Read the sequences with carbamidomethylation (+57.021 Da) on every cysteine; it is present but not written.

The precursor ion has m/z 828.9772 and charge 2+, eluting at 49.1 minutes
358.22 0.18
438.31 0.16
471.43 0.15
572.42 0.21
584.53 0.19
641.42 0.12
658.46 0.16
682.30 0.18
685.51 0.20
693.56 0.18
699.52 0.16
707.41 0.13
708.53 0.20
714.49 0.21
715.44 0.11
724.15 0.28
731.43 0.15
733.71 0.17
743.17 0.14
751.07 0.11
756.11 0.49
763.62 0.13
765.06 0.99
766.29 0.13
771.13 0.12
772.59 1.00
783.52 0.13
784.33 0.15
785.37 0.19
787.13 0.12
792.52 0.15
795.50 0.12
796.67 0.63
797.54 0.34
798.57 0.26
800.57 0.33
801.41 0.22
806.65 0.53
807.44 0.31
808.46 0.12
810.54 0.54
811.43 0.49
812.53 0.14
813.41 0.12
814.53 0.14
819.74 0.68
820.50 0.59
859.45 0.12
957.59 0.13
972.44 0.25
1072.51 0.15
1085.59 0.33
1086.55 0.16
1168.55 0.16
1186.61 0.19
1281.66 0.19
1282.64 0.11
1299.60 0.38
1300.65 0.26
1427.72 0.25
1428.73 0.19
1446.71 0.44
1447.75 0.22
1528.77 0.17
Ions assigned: no ion series assigned
Proposed peptides: no confident match
Precursor neutral mass: 1655.940 Da

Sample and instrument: MS/MS on Orbitrap Fusion ETD, fragmentation by CID. Expect fragment mass errors of up to 0.5 m/z. Origin: chemical peptide synthesis.